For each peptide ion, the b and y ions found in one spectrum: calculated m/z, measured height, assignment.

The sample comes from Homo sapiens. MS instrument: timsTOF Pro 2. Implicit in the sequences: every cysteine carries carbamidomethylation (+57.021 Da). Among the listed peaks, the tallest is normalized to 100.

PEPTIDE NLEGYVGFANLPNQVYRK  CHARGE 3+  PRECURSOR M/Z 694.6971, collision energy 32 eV
927.979 : 100 (y16 2+)
863.457 : 40 (y15 2+)
753.415 : 38 (y13 2+)
357.177 : 31 (b3)
904.500 : 24 (y7)
703.881 : 22 (y12 2+)
452.754 : 20 (y7 2+)
834.946 : 19 (y14 2+)
577.262 : 17 (b5)
675.370 : 16 (y11 2+)
566.317 : 14 (y9 2+)
228.134 : 14 (b2)
414.198 : 14 (b4)
466.277 : 14 (y3)
509.296 : 13 (y8 2+)
303.214 : 12 (y2)
951.457 : 11 (b9)
601.836 : 10 (y10 2+)
1131.627 : 10 (y9)
807.447 : 10 (y6)
565.346 : 9 (y4)
693.404 : 9 (y5)
880.420 : 8 (b8)
676.330 : 7 (b6)
1202.664 : 6 (y10)
968.489 : 5 (b17 2+)
1406.754 : 5 (y12)
984.521 : 5 (y17 2+)
733.352 : 4 (b7)
1017.584 : 4 (y8)
1349.732 : 4 (y11)
1065.500 : 3 (b10)

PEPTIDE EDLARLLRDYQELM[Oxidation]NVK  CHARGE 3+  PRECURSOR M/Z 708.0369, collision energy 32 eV
938.965 : 100 (b15 2+)
541.801 : 96 (b9 2+)
507.260 : 91 (y4)
687.362 : 90 (b11 2+)
881.943 : 84 (b14 2+)
246.181 : 81 (y2)
988.499 : 57 (b16 2+)
585.299 : 53 (b5)
808.426 : 45 (b13 2+)
749.386 : 36 (y6)
712.864 : 32 (y11 2+)
1040.508 : 31 (y8)

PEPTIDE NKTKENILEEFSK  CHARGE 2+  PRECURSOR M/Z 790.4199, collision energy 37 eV
639.298 : 100 (y5)
828.457 : 56 (b7)
601.330 : 54 (b5)
510.256 : 54 (y4)
381.213 : 52 (y3)
752.383 : 49 (y6)
243.145 : 48 (b2)
1236.647 : 43 (y10)
1070.584 : 41 (b9)
979.509 : 33 (y8)
1108.552 : 22 (y9)
1337.695 : 6 (y11)

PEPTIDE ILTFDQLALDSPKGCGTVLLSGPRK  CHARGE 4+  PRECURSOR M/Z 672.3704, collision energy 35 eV
544.320 : 100 (y5)
985.049 : 84 (y19 2+)
928.507 : 78 (y18 2+)
735.417 : 69 (y14 2+)
1106.591 : 66 (y21 2+)
457.288 : 57 (y4)
657.404 : 50 (y6)
836.446 : 49 (y16 2+)
892.988 : 37 (y17 2+)
1049.078 : 36 (y20 2+)
778.932 : 35 (y15 2+)
830.424 : 32 (b15 2+)
303.214 : 27 (y2)
770.488 : 27 (y7)
329.206 : 27 (y6 2+)
869.557 : 27 (y8)
272.664 : 25 (y5 2+)
385.748 : 25 (y7 2+)
514.317 : 24 (y10 2+)
590.318 : 23 (b5)
622.843 : 23 (y12 2+)
902.498 : 22 (b8)
909.459 : 22 (b17 2+)
435.282 : 22 (y8 2+)
328.223 : 18 (b3)
400.267 : 17 (y3)
227.175 : 16 (b2)
686.890 : 16 (y13 2+)
1244.678 : 15 (y12)
1115.593 : 14 (b21 2+)
1671.885 : 12 (y16)
970.604 : 11 (y9)
1217.641 : 11 (b11)
1230.649 : 11 (y23 2+)
1469.826 : 10 (y14)
1187.656 : 10 (y11)
718.377 : 8 (b6)
1180.126 : 8 (y22 2+)
1556.858 : 7 (y15)
1314.694 : 7 (b12)
1027.626 : 5 (y10)
1015.582 : 2 (b9)

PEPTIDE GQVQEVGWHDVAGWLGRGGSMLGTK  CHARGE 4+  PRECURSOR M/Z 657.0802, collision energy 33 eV
695.867 : 100 (y14 2+)
964.483 : 63 (y18 2+)
542.257 : 56 (b5)
745.401 : 54 (y15 2+)
538.798 : 53 (y11 2+)
1076.588 : 53 (y11)
802.914 : 44 (y16 2+)
1390.726 : 44 (y14)
871.444 : 39 (y17 2+)
992.994 : 39 (y19 2+)

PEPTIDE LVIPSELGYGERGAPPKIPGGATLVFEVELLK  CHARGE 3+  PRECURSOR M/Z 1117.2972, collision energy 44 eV
939.528 : 100 (b18 2+)
954.564 : 74 (y18 2+)
1512.824 : 64 (y29 2+)
601.392 : 57 (y5)
1442.764 : 47 (b14)
752.455 : 35 (b7)
1472.836 : 11 (y14)

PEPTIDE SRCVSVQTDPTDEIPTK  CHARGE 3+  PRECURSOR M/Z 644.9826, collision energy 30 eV
689.340 : 100 (b6)
450.737 : 97 (y8 2+)
900.467 : 87 (y8)
1033.473 : 81 (b9)
590.271 : 76 (b5)
345.213 : 62 (y3)
402.211 : 62 (y7 2+)
817.398 : 61 (b7)
345.174 : 54 (b6 2+)
673.804 : 53 (b12 2+)
459.727 : 53 (b8 2+)
558.775 : 53 (y10 2+)
409.203 : 47 (b7 2+)
738.325 : 46 (b13 2+)
295.639 : 44 (b5 2+)
458.297 : 41 (y4)
702.367 : 41 (y6)
622.804 : 36 (y11 2+)
517.240 : 36 (b9 2+)
803.415 : 32 (y7)
1244.600 : 31 (y11)
1015.494 : 30 (y9)
794.867 : 30 (b14 2+)
1343.669 : 24 (y12)
587.340 : 20 (y5)
1116.542 : 16 (y10)
1346.600 : 15 (b12)
503.239 : 11 (b4)
918.446 : 11 (b8)
508.251 : 10 (y9 2+)

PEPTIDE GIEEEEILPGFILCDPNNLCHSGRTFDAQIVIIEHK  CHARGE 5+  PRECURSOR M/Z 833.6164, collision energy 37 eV
800.367 : 100 (b7)
1006.013 : 83 (y17 2+)
413.214 : 60 (y3)
1577.782 : 48 (y27 2+)
639.382 : 47 (y5)
857.468 : 35 (y15 2+)
558.241 : 31 (b5)
687.283 : 31 (b6)
1282.637 : 31 (y22 2+)
913.451 : 26 (b8)
738.451 : 12 (y6)
813.952 : 5 (y14 2+)

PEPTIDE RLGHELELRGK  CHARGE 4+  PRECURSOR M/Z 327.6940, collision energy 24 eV
602.362 : 100 (y5)
270.192 : 97 (b2)
464.273 : 97 (b4)
327.214 : 85 (b3)
715.446 : 74 (y6)
473.319 : 63 (y4)
835.442 : 62 (b7)
593.315 : 22 (b5)

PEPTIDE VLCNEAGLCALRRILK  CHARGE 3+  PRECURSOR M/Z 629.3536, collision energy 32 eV
837.451 : 100 (y14 2+)
757.435 : 48 (y13 2+)
635.892 : 32 (y11 2+)
515.321 : 25 (y8 2+)
893.993 : 19 (y15 2+)
435.306 : 17 (y7 2+)
757.390 : 16 (b13 2+)
571.863 : 15 (y9 2+)
529.382 : 15 (y4)
700.414 : 14 (y12 2+)
616.276 : 9 (b5)
1199.740 : 8 (y10)
600.374 : 8 (y10 2+)
373.190 : 6 (b3)
213.160 : 5 (b2)
487.233 : 4 (b4)
687.313 : 4 (b6)

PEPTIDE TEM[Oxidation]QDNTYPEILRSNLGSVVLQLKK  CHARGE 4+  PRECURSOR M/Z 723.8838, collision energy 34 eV
629.434 : 100 (y5)
364.755 : 85 (y6 2+)
506.192 : 60 (b4)
457.805 : 58 (y8 2+)
1029.109 : 58 (y18 2+)
836.309 : 46 (b7)
947.578 : 44 (y17 2+)
777.988 : 41 (y14 2+)
275.208 : 41 (y2)
1189.089 : 40 (b21 2+)
899.051 : 35 (y16 2+)
735.261 : 34 (b6)
728.503 : 31 (y6)
388.292 : 30 (y3)
989.962 : 28 (b17 2+)
516.350 : 27 (y4)
971.625 : 25 (y9)
827.571 : 23 (y7)
999.372 : 23 (b8)
621.218 : 22 (b5)
1033.478 : 5 (b18 2+)

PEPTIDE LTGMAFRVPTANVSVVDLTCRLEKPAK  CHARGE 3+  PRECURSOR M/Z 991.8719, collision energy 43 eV
608.348 : 100 (y10 2+)
315.203 : 93 (y3)
973.529 : 77 (b9)
1266.159 : 60 (b23 2+)
1330.207 : 57 (b24 2+)
443.298 : 56 (y4)
1330.715 : 52 (y11)
630.332 : 49 (b12 2+)
723.382 : 44 (b14 2+)
679.866 : 40 (b13 2+)
572.340 : 39 (y5)
764.929 : 35 (y13 2+)
1201.638 : 35 (b22 2+)
1145.614 : 35 (b11)
1215.688 : 33 (y10)
715.395 : 31 (y12 2+)
950.520 : 31 (y17 2+)
1445.757 : 25 (b14)
936.506 : 25 (b18 2+)
841.525 : 23 (y7)
772.916 : 19 (b15 2+)
987.030 : 19 (b19 2+)
1544.825 : 19 (b15)
1001.556 : 17 (y8)
1102.604 : 16 (y9)
1259.656 : 16 (b12)
1429.783 : 15 (y12)
777.408 : 9 (b7)

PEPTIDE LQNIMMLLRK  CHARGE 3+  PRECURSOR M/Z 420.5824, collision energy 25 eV
660.423 : 100 (y5)
600.317 : 95 (b5)
509.799 : 93 (y8 2+)
469.277 : 89 (b4)
573.828 : 87 (y9 2+)
330.715 : 69 (y5 2+)
356.193 : 68 (b3)
416.298 : 67 (y3)
529.382 : 67 (y4)
303.214 : 62 (y2)
904.547 : 51 (y7)
791.463 : 45 (y6)
957.526 : 15 (b8)